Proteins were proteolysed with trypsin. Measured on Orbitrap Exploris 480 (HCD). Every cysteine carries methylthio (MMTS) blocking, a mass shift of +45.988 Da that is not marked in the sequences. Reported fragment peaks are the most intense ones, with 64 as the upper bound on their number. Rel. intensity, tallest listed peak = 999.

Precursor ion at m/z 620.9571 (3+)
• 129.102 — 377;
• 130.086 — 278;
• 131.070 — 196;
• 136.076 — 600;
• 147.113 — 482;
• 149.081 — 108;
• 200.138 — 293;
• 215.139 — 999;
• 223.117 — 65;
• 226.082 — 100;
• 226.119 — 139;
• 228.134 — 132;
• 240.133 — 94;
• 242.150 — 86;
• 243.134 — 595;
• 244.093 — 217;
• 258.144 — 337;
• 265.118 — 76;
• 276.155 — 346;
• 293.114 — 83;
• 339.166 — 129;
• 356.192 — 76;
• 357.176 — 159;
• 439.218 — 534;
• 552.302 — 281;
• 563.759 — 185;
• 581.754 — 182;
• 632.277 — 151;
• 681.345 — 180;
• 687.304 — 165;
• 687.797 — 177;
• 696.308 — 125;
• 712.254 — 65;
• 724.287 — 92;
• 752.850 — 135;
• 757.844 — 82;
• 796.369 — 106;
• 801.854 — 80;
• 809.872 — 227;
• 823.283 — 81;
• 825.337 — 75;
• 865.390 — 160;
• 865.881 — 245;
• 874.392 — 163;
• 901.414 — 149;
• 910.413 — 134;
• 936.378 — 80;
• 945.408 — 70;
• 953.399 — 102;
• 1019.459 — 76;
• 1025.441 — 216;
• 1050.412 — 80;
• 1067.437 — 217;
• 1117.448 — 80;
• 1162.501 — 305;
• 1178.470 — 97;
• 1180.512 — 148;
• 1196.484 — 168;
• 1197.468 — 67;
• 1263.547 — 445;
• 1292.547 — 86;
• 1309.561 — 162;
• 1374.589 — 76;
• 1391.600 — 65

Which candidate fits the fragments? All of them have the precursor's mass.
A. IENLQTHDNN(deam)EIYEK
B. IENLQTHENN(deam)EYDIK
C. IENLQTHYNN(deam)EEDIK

Select A (IENLQTHDNN(deam)EIYEK).

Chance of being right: 0.95
Peaks accounted for: 147.113 y1, 276.155 y2, 439.218 y3, 552.302 y4, 681.345 y5, 796.369 y6, 910.413 y7, 1025.441 y8, 1162.501 y9, 581.754 y9^2+, 1263.547 y10, 632.277 y10^2+, 1391.600 y11, 696.308 y11^2+, 752.850 y12^2+, 809.872 y13^2+, 874.392 y14^2+, 243.134 b2, 357.176 b3, 1180.512 b10, 1309.561 b11, 129.102 y1-H2O, 130.086 y1-NH3, 258.144 y2-H2O, 1374.589 y11-NH3, 687.304 y11-H2O^2+, 687.797 y11-NH3^2+, 865.390 y14-H2O^2+, 865.881 y14-NH3^2+, 339.166 b3-H2O, 1292.547 b11-NH3, 215.139 a2, 200.138 int NL-CO, 226.082 int EN-H2O, 228.134 int NL, 242.150 int LQ, 244.093 int EN, 265.118 int YE-CO, 293.114 int YE, 356.192 int NLQ, 136.076 immonium Y